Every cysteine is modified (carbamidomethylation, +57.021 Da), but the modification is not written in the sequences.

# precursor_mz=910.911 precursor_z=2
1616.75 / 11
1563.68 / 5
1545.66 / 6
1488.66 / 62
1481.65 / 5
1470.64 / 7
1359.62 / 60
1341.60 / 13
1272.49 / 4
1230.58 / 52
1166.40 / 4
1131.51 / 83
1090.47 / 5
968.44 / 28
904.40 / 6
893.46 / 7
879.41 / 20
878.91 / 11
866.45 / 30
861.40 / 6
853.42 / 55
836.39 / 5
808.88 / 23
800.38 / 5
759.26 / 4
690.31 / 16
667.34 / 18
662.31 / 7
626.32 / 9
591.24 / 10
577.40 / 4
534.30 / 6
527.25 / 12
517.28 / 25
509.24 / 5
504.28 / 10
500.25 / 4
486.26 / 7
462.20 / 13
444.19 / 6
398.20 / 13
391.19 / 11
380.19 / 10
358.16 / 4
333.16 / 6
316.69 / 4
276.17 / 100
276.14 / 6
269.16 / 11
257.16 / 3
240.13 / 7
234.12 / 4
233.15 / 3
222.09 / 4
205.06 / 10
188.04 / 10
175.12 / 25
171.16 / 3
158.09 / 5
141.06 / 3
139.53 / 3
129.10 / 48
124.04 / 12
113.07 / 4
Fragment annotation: {"y1": 175.12, "y2": 276.17, "y3": 391.19, "y4": 504.28, "y5": 667.34, "y6": 853.42, "y7": 968.44, "y8": 1131.51, "y9": 1230.58, "y10": 1359.62, "y11": 1488.66, "y12": 1616.75, "y12^2": 808.88, "b2": 205.06, "b3": 333.16, "b4": 462.20, "b5": 591.24, "b6": 690.31, "b12": 1545.66, "y1-17": 158.09, "y6-17": 836.39, "y10-18": 1341.60, "y11-18": 1470.64, "y12-17^2": 800.38, "b2-64": 141.06, "b3-64": 269.16, "b4-64": 398.20, "b4-18": 444.19, "b5-64": 527.25, "b6-64": 626.32, "b8-64": 904.40, "b12-64": 1481.65, "a6": 662.31, "p-64^2": 878.91, "int M(ox)K": 276.14, "int EEV": 358.16, "int KEEV": 486.26, "p-64^2 M+1": 879.41}
What it could be:
- GM(ox)KEEVYDWYLDTR (0.99)
Modified residues: oxidation on M2 | Monoisotopic mass: 1819.8087 Da | Matched intensity: 77% | Cleavages seen: 12 of 13 | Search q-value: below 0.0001 | Source protein: Asparagine--tRNA ligase (asnS, A0A2M8TUD0) | Protein's organism: Prevotella intermedia | Observed mass: 1819.807 Da | Stretches of unproven order: G1-M2

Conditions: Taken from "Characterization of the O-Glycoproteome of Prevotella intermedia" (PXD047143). This one is from Prevotella intermedia ATCC 25611 = DSM 20706. Experimental condition: strain: ATCC 25611. Proteolysis: trypsin. These spectra were measured on Orbitrap Fusion Lumos.